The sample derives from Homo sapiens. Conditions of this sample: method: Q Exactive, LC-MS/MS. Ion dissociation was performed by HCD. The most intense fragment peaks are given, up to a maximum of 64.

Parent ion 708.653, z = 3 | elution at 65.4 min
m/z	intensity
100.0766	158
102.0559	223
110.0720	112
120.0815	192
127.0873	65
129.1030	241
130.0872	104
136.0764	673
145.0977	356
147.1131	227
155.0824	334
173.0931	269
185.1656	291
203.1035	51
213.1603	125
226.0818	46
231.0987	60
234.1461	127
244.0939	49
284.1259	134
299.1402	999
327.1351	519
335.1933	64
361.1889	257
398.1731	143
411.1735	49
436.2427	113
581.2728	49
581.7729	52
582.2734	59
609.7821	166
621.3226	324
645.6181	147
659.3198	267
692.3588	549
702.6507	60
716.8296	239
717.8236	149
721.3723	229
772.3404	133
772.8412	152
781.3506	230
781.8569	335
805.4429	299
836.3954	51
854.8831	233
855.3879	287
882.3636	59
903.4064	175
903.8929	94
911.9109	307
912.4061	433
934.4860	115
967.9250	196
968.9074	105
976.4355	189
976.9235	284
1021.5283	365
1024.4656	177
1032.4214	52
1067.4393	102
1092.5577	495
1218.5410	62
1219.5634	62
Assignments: 102.0559 -> Imm-E, 110.0720 -> Imm-H, 120.0815 -> Imm-F, 129.1030 -> y1-H2O, 130.0872 -> y1-NH3, 145.0977 -> a2, 147.1131 -> y1, 155.0824 -> b2-H2O, 173.0931 -> b2, 234.1461 -> y2, 284.1259 -> b3-H2O, 361.1889 -> y6 2+, 398.1731 -> b4-H2O, 581.2728 -> y10 2+, 581.7729 -> y10 2+ iso1, 582.2734 -> y10 2+ iso2, 609.7821 -> y11 2+, 659.3198 -> y12 2+, 702.6507 -> parent-H2O 3+, 716.8296 -> y13 2+, 721.3723 -> y6, 772.3404 -> y14-H2O 2+, 772.8412 -> y14-NH3 2+, 781.3506 -> y14 2+, 781.8569 -> y14 2+ iso1, 836.3954 -> y7, 854.8831 -> y15 2+, 855.3879 -> y15 2+ iso1, 903.4064 -> y16-NH3 2+, 911.9109 -> y16 2+, 912.4061 -> y16 2+ iso1, 967.9250 -> y17-NH3 2+, 976.4355 -> y17 2+, 1024.4656 -> y9, 1218.5410 -> y11
Rank 1: ATENFEDVGHSTDAREMSK
Confidence: almost certain, 99%
Other candidates: none in contention
Mods: none | Theoretical neutral mass: 2122.9226 Da | Intensity explained: 51% | Protein match: Cytochrome b5 (CYB5A, P00167) | Organism: Homo sapiens | Residues the ladder does not order: A1-T2, S11-T12, A14-M17